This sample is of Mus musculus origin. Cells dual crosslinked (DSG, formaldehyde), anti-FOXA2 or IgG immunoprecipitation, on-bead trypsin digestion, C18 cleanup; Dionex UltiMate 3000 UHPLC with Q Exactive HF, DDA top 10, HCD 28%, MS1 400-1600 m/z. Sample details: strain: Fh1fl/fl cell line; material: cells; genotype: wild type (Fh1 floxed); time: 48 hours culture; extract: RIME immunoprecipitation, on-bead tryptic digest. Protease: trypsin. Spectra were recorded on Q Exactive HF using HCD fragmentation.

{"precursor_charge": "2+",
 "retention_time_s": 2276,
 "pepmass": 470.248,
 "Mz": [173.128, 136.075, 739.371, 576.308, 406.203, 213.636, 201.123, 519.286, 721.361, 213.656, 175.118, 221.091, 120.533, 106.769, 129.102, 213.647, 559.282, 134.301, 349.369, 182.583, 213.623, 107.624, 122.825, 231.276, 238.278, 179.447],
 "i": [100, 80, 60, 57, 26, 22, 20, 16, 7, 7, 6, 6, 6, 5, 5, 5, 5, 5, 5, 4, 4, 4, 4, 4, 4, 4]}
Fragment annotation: 175.118 y1, 406.203 y4, 519.286 y5, 576.308 y6, 739.371 y7, 201.123 b2, 559.282 y6-17, 721.361 y7-18, 173.128 a2, 221.091 YG internal, 136.075 imm Y
Match: SLYGLGSSR
Assignment confidence: high, 99%
Close rivals: none found
Modified residues: none
Calculated monoisotopic mass: 938.4821 Da
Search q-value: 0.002
Protein: Keratin, type II cytoskeletal 7 (Krt7, Q9DCV7)
Residues: 32-40
Precursor neutral mass: 938.481 Da
Order not shown by the fragments: S1-L2, G6-S8